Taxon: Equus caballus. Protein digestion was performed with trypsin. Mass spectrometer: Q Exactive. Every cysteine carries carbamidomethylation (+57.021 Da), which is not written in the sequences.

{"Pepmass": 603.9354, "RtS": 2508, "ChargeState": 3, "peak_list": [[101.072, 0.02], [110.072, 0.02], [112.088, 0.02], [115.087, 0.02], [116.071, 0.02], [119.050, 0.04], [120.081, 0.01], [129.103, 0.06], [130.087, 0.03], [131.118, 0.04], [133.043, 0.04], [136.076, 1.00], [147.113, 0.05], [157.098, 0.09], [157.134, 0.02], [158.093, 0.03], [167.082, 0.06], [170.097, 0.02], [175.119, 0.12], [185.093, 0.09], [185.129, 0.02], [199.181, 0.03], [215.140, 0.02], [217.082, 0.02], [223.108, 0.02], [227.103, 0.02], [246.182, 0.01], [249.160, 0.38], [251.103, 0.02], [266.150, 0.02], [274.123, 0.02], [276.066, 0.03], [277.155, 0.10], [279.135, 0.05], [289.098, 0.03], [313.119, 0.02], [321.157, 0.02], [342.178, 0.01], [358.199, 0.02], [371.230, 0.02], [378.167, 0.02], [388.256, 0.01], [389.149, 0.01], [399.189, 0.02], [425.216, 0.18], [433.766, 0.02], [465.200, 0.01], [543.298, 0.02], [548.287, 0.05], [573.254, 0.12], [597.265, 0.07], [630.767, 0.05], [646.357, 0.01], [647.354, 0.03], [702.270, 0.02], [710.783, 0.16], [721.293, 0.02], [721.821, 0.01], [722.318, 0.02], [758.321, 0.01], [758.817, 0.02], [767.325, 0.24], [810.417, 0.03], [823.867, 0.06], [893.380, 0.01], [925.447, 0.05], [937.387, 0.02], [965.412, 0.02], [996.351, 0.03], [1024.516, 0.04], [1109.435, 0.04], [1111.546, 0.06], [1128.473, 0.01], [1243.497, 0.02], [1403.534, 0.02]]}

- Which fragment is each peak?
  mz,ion
175.119,y1
425.216,y3
597.265,y5
573.254,y9 2+
630.767,y10 2+
710.783,y11 2+
767.325,y12 2+
823.867,y13 2+
277.155,b2
158.093,y1-NH3
321.157,y2-NH3
965.412,y8-NH3
1128.473,y9-NH3
1243.497,y10-NH3
1403.534,y11-NH3
702.270,y11-NH3 2+
758.321,y12-H2O 2+
758.817,y12-NH3 2+
249.160,a2
223.108,int SY-CO
251.103,int SY
274.123,int LC
276.066,int CD
389.149,int LCD
112.088,R-NH3 immonium
133.043,C(cam) immonium
136.076,Y immonium

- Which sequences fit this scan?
  YLLCDYNRDGDSYR (secure, 99%)

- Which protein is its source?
  F-actin-capping protein subunit beta (CAPZB, A0A5F5PR53), residues 59 to 72.

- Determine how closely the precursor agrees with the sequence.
  Against the calculated m/z of 603.9335, the error is +3.1 ppm.

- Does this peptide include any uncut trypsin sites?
  Cleavage did not occur after R8; the total is 1.

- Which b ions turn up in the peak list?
  b2.